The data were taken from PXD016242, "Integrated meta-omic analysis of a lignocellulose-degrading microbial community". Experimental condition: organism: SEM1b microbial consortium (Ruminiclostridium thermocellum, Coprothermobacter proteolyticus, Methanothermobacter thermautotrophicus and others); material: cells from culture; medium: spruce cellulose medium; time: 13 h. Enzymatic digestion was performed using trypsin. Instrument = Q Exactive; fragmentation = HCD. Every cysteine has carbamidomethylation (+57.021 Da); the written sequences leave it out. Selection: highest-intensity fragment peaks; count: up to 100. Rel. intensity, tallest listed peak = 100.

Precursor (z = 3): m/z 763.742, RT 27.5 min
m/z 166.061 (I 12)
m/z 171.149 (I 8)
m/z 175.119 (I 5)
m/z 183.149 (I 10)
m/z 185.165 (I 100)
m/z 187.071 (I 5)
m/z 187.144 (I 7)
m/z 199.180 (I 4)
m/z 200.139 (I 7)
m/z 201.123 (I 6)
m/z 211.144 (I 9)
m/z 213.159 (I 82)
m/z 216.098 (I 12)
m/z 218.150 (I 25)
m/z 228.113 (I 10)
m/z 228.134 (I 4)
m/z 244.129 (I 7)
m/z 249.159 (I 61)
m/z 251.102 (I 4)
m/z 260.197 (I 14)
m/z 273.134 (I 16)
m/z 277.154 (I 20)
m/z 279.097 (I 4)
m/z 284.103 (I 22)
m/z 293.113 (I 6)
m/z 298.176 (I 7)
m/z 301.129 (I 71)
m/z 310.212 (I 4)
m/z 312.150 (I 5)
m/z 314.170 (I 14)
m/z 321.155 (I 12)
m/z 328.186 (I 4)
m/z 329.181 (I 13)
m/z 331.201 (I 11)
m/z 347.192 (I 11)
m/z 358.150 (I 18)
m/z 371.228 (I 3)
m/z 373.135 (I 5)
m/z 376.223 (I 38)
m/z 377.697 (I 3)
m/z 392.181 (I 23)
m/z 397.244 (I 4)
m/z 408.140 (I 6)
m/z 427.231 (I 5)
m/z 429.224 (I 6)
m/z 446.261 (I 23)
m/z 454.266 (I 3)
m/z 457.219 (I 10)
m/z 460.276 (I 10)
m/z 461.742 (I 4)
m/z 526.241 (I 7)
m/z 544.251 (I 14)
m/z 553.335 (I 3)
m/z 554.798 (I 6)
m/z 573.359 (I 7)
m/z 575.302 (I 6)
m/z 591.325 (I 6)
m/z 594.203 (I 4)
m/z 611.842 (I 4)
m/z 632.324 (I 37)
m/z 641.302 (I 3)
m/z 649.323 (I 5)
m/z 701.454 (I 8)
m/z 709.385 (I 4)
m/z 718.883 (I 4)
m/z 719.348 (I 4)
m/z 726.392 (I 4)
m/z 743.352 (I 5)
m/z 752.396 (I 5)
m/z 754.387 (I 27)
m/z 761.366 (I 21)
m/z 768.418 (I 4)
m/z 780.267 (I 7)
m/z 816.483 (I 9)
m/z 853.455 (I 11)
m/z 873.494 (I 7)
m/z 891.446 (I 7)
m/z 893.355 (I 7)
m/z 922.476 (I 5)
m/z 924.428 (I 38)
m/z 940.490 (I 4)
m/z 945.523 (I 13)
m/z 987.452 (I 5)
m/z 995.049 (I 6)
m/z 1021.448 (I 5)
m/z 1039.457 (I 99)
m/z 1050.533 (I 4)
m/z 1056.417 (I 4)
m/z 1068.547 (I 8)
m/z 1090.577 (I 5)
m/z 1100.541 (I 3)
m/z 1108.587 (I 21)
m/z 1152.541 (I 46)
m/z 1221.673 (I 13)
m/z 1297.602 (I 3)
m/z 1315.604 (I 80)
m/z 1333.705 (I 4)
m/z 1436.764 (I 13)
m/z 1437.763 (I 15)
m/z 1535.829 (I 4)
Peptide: YHGVSPIVSQLYEDKLIEAK
Est. probability: 0.99
Elemental formula: C105H165N25O32; Calculated monoisotopic mass: 2288.2052 Da; Backbone bonds with an ion: 18 of 19; From protein: Tryptophan synthase beta chain (trpB, A3DER4); Species: Acetivibrio thermocellus; Precursor neutral mass: 2288.204 Da; Order not fixed by the main ion series: A19-K20
Assigned peaks:
b_2: 301.13
b_7: 754.39
y_2: 218.15
y_9: 1108.59
b_3: 358.15
a_2: 273.13
y_12 isotope: 1437.76
b_5: 544.25
int IEA: 314.17
y_3-18: 329.18
y_8: 945.52
y_12: 1436.76
y_10: 1221.67
b_6^2+: 321.16
y_3: 347.19
b_8: 853.46
y_4: 460.28
b_4: 457.22
y_7: 816.48
b_10: 1068.55
y_6: 701.45
b_5-18: 526.24
int SPI: 298.18
int GVS: 244.13
y_5: 573.36
y_15^2+: 873.49
y_2-18: 200.14
y_9^2+: 554.80
int YED: 408.14
a_4: 429.22
y_18^2+: 995.05
y_2-17: 201.12
y_9-18: 1090.58
b_8^2+: 427.23
b_6-18^2+: 312.15
b_9-18: 922.48
y_13^2+: 768.42
y_13: 1535.83
y_19^3+: 709.39
b_9: 940.49
int VSPI: 397.24
int PIV: 310.21
b_9-18^2+: 461.74
b_10-18: 1050.53
a_7: 726.39
y_12^2+: 718.88
b_6: 641.30
b_7^2+: 377.70